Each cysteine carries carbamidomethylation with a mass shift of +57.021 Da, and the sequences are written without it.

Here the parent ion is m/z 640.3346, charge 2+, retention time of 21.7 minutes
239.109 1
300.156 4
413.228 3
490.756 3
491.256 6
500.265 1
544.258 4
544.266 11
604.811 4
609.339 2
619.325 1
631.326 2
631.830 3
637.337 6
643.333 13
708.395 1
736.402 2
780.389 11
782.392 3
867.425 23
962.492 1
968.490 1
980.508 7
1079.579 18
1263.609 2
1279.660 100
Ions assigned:
p	1279.660
b8	867.425
y9	1079.579
y5	643.333
y6	780.389
y4	544.266
y8	980.508
b6	637.337
b3	300.156
y10++	604.811
y3	413.228
y8++	490.756
p-NH3++	631.830
p-H2O++	631.326
b7	736.402
a6	609.339
b6-H2O	619.325
y8-H2O	962.492
b9	968.490
b5	500.265
Hits:
  AEVLSHVMTHR: 99%
Modifications: none
Chemical formula: C54H90N18O16S
Calculated mass: 1278.6503 Da
Mass error: +3.4 ppm
Bond coverage: 8 of 10
From protein: TetR family transcriptional regulator (CCNA_00770, A0A0H3C5I9)
Neutral mass: 1278.655 Da

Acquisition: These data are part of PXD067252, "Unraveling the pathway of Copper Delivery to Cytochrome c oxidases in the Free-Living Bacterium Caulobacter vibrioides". Sampled organism(s): Caulobacter vibrioides NA1000. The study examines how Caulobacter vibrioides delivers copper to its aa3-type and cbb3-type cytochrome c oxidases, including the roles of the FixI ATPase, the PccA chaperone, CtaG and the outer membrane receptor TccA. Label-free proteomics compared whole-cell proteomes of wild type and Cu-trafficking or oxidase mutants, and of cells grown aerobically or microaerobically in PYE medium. The peptides result from digestion with trypsin. Source instrument: timsTOF Pro.